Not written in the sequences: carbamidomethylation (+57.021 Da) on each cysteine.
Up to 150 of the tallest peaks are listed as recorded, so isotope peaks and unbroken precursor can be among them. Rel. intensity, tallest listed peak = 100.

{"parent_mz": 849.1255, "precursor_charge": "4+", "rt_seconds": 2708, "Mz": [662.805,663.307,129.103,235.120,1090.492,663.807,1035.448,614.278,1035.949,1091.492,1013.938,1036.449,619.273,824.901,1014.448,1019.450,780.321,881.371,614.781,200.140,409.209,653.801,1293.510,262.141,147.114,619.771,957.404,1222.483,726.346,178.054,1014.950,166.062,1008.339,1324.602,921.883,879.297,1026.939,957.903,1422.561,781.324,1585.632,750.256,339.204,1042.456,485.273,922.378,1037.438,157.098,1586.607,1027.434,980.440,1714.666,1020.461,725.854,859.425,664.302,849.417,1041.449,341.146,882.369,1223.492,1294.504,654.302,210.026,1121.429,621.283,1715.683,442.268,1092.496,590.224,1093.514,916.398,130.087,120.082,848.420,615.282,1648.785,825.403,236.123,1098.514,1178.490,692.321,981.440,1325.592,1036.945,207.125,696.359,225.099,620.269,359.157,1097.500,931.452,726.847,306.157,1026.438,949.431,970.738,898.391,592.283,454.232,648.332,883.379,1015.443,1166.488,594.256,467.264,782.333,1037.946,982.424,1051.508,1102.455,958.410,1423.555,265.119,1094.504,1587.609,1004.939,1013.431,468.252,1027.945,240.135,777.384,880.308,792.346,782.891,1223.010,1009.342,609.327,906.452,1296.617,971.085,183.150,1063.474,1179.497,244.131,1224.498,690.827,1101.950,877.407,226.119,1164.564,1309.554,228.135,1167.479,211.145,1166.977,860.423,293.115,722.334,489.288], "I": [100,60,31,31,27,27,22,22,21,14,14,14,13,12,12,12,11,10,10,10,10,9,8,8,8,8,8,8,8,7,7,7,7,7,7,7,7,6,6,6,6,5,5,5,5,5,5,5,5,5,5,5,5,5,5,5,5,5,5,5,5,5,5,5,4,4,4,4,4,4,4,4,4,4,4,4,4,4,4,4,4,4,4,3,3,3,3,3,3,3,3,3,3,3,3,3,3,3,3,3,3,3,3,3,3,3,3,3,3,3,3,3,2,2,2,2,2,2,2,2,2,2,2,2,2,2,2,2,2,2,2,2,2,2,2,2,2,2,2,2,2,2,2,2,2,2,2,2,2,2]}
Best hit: [Carbamyl]-LAKEYEATLEECCAKDDPHACYSTVFDK, probability 0.85
PTMs: carbamylation on the N-terminus
Elemental formula: C144H217N37O52S3
Error: +2.8 ppm
Share of listed intensity explained: 60%
Protein: Albumin (ALB, P02769)
Residues: 372-399
Protein's organism: Bos taurus
Observed mass: 3392.473 Da
Fragment matches: 662.805 (y11²⁺), 663.307 (y11²⁺ isotope), 129.103 (a1), 235.120 (internal PH), 1090.492 (y9), 663.807 (y11²⁺ 2nd isotope), 1035.448 (b17²⁺), 614.278 (y10²⁺), 1035.949 (b17²⁺ isotope), 1091.492 (y9 isotope), 1036.449 (b17²⁺ 2nd isotope), 1019.450 (y8), 614.781 (y10²⁺ isotope), 200.140 (a2), 409.209 (y3), 653.801 (y11-H2O²⁺), 262.141 (y2), 147.114 (y1), 957.404 (y16²⁺), 1324.602 (y11), 1026.939 (b17-NH3²⁺), 957.903 (y16²⁺ isotope), 339.204 (b3-NH3), 485.273 (b4), 1037.438 (y17²⁺), 157.098 (b1), 1027.434 (b17-NH3²⁺ isotope), 1020.461 (y8 isotope), 859.425 (y7), 654.302 (y11-H2O²⁺ isotope), 1092.496 (y9 2nd isotope), 130.087 (y1-NH3), 120.082 (immonium F), 615.282 (y10²⁺ 2nd isotope), 236.123 (internal PH isotope), 1036.945 (b17²⁺ 3rd isotope), 207.125 (internal PH-CO), 696.359 (y6), 359.157 (internal KDD), 931.452 (b8-H2O), 306.157 (internal PHA), 1026.438 (b17-H2O²⁺), 648.332 (b5), 1166.488 (y19²⁺), 467.264 (b4-H2O), 1037.946 (y17²⁺ isotope), 1102.455 (y18²⁺ isotope), 958.410 (y16²⁺ 2nd isotope), 265.119 (internal EY-CO), 1013.431 (y25³⁺), 468.252 (b4-NH3), 1027.945 (b17-NH3²⁺ 2nd isotope), 777.384 (b6), 792.346 (b20³⁺), 1223.010 (y20²⁺), 609.327 (y5), 244.131 (y2-H2O), 1101.950 (y18²⁺), 877.407 (y15²⁺), 228.135 (b2), 860.423 (y7 isotope), 293.115 (internal EY)

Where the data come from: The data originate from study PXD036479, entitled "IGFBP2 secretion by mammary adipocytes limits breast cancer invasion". Material from Homo sapiens was analysed. Protease used: trypsin. Setup: Q Exactive HF, HCD.